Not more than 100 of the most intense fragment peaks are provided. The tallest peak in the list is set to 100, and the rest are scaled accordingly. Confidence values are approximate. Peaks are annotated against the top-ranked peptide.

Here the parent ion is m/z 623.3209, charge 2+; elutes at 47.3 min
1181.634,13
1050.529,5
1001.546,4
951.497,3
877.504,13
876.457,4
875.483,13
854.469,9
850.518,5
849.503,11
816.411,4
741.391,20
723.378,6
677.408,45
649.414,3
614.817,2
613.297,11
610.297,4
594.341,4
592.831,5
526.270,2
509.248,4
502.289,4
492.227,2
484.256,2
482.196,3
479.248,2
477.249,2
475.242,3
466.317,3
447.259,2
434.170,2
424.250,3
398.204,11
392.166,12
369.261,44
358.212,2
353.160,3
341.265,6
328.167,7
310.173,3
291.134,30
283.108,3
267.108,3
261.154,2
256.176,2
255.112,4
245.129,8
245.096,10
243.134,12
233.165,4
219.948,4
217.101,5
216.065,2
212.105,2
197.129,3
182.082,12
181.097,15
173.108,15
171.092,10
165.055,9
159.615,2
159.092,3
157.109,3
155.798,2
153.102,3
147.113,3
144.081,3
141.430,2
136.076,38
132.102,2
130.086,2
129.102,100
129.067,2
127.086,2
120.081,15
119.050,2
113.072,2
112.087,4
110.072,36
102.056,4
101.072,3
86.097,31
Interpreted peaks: {"132.102": "y1 +L", "398.204": "y3 +HE", "526.270": "y4 +Q", "613.297": "y5 +S", "741.391": "y6 +K", "854.469": "y7 +I", "1001.546": "y8 +F", "245.096": "b2 +M(ox)P", "392.166": "b3 +F", "243.134": "y2-H2O", "723.378": "y6-H2O", "181.097": "b2-CH4SO", "328.167": "b3-CH4SO", "217.101": "a2", "353.160": "internal SQH", "358.212": "internal PFI", "86.097": "imm L/I", "101.072": "imm Q", "102.056": "imm E", "110.072": "imm H", "120.081": "imm F"}
Sequences that fit:
#1 M(ox)PFIKSQHEL: 0.99
Modifications: oxidation on M1
Elemental formula: C56H88N14O16S
Calculated mass: 1244.6223 Da
Explained intensity: 30%
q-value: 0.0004
Protein match: Protein zwilch homolog (ZWILCH, Q9H900)
Position in protein: 478-487
Precursor neutral mass: 1244.627 Da

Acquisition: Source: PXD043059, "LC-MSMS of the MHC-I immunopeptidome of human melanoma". The specimen is from Homo sapiens. Conditions of this sample: extract: MHC class I immunoprecipitated peptides. The samples were not digested with a protease. Run on orbitrap.